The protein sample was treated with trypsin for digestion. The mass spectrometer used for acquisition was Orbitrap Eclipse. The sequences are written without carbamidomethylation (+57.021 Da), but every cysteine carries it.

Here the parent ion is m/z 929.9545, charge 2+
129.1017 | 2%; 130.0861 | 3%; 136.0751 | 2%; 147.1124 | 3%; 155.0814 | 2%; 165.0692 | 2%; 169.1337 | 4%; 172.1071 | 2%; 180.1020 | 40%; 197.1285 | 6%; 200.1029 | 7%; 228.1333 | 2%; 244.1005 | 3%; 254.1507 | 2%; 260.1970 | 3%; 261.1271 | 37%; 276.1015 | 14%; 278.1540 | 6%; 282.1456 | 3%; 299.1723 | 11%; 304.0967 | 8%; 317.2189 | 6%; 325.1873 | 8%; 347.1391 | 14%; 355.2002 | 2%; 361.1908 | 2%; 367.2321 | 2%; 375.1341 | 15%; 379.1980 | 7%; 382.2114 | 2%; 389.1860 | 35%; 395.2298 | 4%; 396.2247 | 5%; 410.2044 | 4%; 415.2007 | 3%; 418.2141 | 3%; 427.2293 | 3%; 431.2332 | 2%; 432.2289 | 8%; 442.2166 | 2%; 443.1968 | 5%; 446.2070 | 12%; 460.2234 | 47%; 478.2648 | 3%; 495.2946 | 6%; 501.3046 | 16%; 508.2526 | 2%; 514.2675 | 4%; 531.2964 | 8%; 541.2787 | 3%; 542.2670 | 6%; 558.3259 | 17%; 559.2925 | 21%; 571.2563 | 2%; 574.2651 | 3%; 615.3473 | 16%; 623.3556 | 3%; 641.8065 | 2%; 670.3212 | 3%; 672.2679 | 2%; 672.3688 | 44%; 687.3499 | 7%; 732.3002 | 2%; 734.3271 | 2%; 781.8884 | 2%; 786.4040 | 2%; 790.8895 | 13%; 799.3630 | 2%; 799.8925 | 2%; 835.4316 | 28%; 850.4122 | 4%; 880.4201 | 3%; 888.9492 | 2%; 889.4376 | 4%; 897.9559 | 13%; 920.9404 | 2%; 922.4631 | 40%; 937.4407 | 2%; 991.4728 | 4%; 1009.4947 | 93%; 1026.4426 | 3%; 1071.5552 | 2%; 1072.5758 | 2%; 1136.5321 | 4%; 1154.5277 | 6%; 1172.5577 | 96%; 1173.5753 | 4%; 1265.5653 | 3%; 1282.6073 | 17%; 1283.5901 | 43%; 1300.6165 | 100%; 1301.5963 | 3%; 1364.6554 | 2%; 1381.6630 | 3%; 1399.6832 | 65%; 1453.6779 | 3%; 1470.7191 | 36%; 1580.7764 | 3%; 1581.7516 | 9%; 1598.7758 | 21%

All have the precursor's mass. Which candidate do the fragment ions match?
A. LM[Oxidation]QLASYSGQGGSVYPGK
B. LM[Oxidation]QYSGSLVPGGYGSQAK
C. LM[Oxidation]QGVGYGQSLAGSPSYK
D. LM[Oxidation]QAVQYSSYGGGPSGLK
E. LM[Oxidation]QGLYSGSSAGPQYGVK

LM[Oxidation]QAVQYSSYGGGPSGLK, option D. Matching the b and y ions to the spectrum gives 6 for A, 6 for B, 7 for C, 25 for D and 10 for E.

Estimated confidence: 0.99
Fragment annotation: y1 +K at 147.1124; y2 +L at 260.1970; y3 +G at 317.2189; y5 +PS at 501.3046; y6 +G at 558.3259; y7 +G at 615.3473; y8 +G at 672.3688; y9 +Y at 835.4316; y9++ at 418.2141; y10 +S at 922.4631; y11 +S at 1009.4947; y12 +Y at 1172.5577; y13 +Q at 1300.6165; y14 +V at 1399.6832; y15 +A at 1470.7191; y16 +Q at 1598.7758; y16++ at 799.8925; b2 +LM[Oxidation] at 261.1271; b3 +Q at 389.1860; b4 +A at 460.2234; b5 +V at 559.2925; b6 +Q at 687.3499; b7 +Y at 850.4122; b8 +S at 937.4407; b12 at 1301.5963; y1-H2O at 129.1017; y1-NH3 at 130.0861; y13-H2O at 1282.6073; y13-H2O++ at 641.8065; y14-H2O at 1381.6630; y16-H2O at 1580.7764; y16-NH3 at 1581.7516; y16-H2O++ at 790.8895; b2-CH4SO at 197.1285; b3-CH4SO at 325.1873; b4-CH4SO at 396.2247; b4-H2O at 442.2166; b4-NH3 at 443.1968; b5-CH4SO at 495.2946; b5-H2O at 541.2787; b5-NH3 at 542.2670; b6-CH4SO at 623.3556; b6-NH3 at 670.3212; a3 at 361.1908; a4 at 432.2289; a5 at 531.2964; p-CH4SO++ at 897.9559; p-H2O++ at 920.9404; GP internal at 155.0814; QA-CO internal at 172.1071; QA internal at 200.1029; VQ internal at 228.1333; M[Oxidation]Q internal at 276.1015; QAV internal at 299.1723; M[Oxidation]QA internal at 347.1391; PSGL internal at 355.2002; QAVQ internal at 427.2293; M[Oxidation]QAV internal at 446.2070; Imm-Y at 136.0751